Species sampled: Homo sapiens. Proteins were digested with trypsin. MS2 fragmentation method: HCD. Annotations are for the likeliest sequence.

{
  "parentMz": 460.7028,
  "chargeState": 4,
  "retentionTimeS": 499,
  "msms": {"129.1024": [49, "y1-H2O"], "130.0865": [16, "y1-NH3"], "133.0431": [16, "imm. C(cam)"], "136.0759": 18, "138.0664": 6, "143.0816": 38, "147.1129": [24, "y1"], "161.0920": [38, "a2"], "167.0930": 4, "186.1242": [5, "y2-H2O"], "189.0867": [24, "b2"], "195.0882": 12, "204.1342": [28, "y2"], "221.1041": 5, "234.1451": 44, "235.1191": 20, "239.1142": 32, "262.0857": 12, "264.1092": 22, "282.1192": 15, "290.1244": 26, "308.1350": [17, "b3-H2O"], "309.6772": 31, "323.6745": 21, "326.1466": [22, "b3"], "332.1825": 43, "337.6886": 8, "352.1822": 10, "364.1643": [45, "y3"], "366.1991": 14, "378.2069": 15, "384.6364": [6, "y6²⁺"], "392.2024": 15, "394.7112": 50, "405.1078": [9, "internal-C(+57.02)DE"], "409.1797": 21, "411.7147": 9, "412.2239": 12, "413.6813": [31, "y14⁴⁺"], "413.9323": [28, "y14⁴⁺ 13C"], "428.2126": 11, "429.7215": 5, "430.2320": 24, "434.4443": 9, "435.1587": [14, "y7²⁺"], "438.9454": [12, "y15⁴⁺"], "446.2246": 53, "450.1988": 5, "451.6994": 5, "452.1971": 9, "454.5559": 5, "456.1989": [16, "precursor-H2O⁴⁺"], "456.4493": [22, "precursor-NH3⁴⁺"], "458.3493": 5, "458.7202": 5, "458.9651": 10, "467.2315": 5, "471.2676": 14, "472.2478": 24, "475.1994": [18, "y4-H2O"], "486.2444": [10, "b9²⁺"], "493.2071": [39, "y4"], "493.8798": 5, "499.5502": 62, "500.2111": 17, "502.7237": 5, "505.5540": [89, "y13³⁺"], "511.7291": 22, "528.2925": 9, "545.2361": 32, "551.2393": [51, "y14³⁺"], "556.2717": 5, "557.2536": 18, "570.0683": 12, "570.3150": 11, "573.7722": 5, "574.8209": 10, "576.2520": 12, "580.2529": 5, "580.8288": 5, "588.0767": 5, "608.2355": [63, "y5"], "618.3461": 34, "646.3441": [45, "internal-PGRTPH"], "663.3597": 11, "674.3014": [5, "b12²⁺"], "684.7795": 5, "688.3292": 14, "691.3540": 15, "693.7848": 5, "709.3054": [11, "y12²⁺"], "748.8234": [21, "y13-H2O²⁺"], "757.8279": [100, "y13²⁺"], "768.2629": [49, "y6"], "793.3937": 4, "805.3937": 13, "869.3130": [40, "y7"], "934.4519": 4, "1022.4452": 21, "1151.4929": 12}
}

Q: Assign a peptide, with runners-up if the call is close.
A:
1. STHPGRTPHTC(+57.02)DEC(+57.02)GK (0.99)